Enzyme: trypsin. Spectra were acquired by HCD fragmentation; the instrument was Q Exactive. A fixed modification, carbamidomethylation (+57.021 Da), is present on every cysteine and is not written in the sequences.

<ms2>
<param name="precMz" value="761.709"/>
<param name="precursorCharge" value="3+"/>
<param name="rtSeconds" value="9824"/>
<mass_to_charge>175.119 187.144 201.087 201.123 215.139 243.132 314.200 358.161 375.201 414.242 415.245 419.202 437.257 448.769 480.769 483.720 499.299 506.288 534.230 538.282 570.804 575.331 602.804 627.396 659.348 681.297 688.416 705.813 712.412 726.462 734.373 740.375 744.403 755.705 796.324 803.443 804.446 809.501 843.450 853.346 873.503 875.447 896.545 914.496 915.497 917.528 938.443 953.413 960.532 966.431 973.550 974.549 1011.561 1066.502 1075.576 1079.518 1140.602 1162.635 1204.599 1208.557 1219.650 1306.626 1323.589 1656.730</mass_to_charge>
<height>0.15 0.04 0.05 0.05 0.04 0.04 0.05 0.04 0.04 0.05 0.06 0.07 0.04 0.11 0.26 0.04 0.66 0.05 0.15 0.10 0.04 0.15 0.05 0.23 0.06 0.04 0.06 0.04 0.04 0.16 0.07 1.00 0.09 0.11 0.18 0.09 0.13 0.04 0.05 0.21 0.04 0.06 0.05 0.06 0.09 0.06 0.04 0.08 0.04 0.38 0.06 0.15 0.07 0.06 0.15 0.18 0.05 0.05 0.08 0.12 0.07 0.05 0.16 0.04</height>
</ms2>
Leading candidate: RFDDFDGLLDDSM[Oxidation]IKPVQR (99%)
Modified residues: oxidation on M13 | Elemental formula: C99H155N27O33S | Calculated mass: 2282.1001 Da | Explained intensity: 58% | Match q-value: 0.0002 | Observed mass: 2282.105 Da | Order not fixed by the main ion series: R1-D3, S12-I14, P16-Q18
Peak assignments: y1 at 175.119 | y5^2 at 314.200 | b3 at 419.202 | b8^2 at 483.720 | y4 at 499.299 | b4 at 534.230 | y10-CH4SO^2 at 570.804 | y10^2 at 602.804 | y5 at 627.396 | y11^2 at 659.348 | b5 at 681.297 | p-CH4SO^3 at 740.375 | y13^2 at 744.403 | p-H2O^3 at 755.705 | b6 at 796.324 | y15-CH4SO^2 at 843.450 | b7 at 853.346 | y15^2 at 875.447 | a8 at 938.443 | b8 at 966.431 | y8 at 974.549 | b9 at 1079.518 | y10-CH4SO at 1140.602 | y10 at 1204.599 | b14 at 1656.730